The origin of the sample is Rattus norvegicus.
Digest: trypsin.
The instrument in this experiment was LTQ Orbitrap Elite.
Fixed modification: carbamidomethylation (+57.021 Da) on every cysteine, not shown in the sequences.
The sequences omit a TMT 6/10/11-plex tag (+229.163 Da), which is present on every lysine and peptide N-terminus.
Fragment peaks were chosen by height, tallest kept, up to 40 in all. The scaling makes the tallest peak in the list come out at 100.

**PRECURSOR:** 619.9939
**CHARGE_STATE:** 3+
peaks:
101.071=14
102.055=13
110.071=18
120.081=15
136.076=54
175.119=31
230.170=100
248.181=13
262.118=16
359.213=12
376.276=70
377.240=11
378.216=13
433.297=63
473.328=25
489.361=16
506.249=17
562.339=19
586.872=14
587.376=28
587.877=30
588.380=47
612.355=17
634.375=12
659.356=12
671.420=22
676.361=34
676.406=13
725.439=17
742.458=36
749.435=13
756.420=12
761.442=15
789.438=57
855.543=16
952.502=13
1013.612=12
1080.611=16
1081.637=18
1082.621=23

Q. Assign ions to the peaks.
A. 376.276 [y(1)], 433.297 [y(2)], 562.339 [y(3)], 359.213 [b(1)], 506.249 [b(2)], 676.361 [b(4)], 789.438 [b(5)], 952.502 [b(6)], 659.356 [y(4)-NH3], 612.355 [b(4)-CH4SO], 725.439 [b(5)-CH4SO], 761.442 [a(5)], 102.055 [imm(E)], 136.076 [imm(Y)], 230.170 [intact tag]

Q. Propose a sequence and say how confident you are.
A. EM[Oxidation]LGLYTENEGK
How sure: secure

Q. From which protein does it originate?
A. Heat shock 70 kDa protein 4 (Hspa4, O88600), residues 592 to 603.

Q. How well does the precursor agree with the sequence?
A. The deviation from the calculated m/z of 619.9938 is +0.2 ppm.